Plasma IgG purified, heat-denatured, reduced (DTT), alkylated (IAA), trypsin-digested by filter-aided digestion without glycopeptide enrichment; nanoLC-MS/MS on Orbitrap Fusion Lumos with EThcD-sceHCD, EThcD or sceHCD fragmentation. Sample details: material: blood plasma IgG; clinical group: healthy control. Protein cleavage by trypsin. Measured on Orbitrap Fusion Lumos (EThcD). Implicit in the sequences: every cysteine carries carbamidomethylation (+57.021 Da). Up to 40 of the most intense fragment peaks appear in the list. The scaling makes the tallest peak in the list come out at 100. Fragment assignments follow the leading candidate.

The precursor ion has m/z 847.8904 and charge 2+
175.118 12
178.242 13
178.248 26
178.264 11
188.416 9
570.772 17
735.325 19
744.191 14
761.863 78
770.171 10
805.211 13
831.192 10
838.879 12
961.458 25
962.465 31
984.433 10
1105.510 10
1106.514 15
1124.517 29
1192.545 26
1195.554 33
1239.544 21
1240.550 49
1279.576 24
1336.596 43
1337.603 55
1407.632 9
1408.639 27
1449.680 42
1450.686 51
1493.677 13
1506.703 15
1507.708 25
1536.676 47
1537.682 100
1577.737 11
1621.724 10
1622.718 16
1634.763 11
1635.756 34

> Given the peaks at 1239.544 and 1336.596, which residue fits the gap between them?
Gap of 97.052 observed, consistent with residue mass 97.053 for proline (P).

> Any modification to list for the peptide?
No modifications to list.

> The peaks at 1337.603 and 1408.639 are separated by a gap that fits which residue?
The peaks are 71.036 apart, matching alanine (A) with residue mass 71.037.

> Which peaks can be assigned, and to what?
- y1 +R, 175.118
- y10, 984.433
- y11(2+) +R, 570.772
- y15(2+), 761.863
- z11, 1124.517
- z12 +D, 1239.544
- z13 +P, 1336.596
- z14 +I, 1449.680
- z15 +G, 1506.703
- z16 +D, 1621.724
- c9, 962.465
- c11 +GS, 1106.514
- c14 +SSG, 1337.603
- c15 +A, 1408.639
- c16 +E, 1537.682
- z8+1, 735.325
- z12+1, 1240.550
- z14+1, 1450.686
- z15+1, 1507.708
- c9-1, 961.458
- c11-1, 1105.510
- c12-1, 1192.545
- c13-1, 1279.576
- c15-1, 1407.632
- c16-1, 1536.676
- precursor-18(2+), 838.879
- z16+i, 1622.718

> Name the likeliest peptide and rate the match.
GDGIPDRFSGSSSGAER, very high

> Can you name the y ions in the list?
y1, y10, y11 and y15.